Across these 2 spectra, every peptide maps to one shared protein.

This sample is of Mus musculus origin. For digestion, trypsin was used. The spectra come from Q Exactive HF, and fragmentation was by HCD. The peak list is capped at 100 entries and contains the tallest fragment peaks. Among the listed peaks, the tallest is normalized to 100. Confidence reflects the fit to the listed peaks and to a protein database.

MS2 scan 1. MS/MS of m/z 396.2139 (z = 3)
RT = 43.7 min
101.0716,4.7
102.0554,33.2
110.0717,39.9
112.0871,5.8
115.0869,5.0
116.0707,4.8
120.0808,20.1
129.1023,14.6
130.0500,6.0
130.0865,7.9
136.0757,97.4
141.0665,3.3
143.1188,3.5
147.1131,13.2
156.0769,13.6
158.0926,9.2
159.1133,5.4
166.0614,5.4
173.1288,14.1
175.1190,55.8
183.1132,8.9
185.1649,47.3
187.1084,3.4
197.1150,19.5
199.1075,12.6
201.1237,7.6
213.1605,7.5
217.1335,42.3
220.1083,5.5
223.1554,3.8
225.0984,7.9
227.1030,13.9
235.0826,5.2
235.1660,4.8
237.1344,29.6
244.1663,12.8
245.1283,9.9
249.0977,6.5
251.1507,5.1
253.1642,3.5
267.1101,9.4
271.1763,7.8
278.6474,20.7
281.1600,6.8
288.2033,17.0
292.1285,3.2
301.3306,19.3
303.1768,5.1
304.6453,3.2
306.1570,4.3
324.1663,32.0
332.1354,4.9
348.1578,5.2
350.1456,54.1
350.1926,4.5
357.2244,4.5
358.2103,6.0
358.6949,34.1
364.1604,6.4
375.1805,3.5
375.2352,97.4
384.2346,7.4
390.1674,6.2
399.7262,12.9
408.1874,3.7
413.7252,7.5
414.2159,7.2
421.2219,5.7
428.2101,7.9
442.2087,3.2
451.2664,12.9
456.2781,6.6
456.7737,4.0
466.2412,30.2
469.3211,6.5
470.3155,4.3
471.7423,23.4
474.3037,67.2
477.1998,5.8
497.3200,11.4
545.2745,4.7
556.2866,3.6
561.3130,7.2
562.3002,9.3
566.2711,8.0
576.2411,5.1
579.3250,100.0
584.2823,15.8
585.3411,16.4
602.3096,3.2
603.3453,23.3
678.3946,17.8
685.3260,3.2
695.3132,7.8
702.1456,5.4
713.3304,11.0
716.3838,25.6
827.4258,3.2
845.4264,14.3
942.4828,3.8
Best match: VHSPYEVSIR (0.99)
Fragment ions:
175.12: y1
288.20: y2
375.24: y3
474.30: y4
603.35: y5
237.13: b2
324.17: b3
421.22: b4
584.28: b5
713.33: b6
158.09: y1-NH3
271.18: y2-NH3
357.22: y3-H2O
358.21: y3-NH3
585.34: y5-H2O
306.16: b3-H2O
566.27: b5-H2O
695.31: b6-H2O
348.16: b6-H2O 2+
556.29: a5
685.33: a6
390.17: PYE internal
477.20: SPYE internal
102.06: immonium E
110.07: immonium H
112.09: immonium R-NH3
136.08: immonium Y

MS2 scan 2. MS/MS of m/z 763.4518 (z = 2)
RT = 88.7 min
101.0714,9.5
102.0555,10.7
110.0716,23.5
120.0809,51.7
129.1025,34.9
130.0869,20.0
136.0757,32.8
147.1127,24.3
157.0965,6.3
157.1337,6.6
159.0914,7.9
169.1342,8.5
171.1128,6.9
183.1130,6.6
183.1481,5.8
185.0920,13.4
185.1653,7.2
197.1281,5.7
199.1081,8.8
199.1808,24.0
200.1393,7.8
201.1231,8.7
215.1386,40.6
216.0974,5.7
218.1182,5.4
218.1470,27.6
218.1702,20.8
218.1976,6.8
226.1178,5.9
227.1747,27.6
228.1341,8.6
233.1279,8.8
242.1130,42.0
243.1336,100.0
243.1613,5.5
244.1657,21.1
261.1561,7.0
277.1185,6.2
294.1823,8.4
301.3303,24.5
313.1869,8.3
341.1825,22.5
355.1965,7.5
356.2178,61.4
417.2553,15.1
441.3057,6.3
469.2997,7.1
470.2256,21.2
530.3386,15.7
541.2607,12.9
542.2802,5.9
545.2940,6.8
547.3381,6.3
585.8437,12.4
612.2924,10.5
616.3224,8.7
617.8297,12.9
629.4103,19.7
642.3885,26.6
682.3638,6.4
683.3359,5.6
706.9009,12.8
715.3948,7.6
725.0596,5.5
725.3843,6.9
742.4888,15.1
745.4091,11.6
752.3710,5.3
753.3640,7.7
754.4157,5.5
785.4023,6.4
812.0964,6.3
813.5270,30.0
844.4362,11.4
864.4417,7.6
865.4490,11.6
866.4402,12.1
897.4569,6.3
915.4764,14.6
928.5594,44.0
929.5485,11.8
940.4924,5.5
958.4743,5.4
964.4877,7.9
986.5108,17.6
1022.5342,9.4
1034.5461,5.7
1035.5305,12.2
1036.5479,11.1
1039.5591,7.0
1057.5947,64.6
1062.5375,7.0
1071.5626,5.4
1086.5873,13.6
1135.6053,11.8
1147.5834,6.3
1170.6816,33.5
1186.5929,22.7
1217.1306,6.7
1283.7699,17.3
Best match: IELLEDALVLRNK (0.99)
Fragment ions:
147.11: y1
261.16: y2
417.26: y3
530.34: y4
629.41: y5
742.49: y6
813.53: y7
928.56: y8
1057.59: y9
1170.68: y10
585.84: y10 2+
1283.77: y11
642.39: y11 2+
706.90: y12 2+
243.13: b2
356.22: b3
469.30: b4
129.10: y1-H2O
130.09: y1-NH3
215.14: a2
441.31: a4
102.06: immonium E

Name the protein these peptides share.
Synaptosomal-associated protein 47 (Snap47, Q8R570).

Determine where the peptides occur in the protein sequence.
VHSPYEVSIR (259-268), IELLEDALVLRNK (301-313).

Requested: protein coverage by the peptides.
6% coverage, from 23 of 413 residues.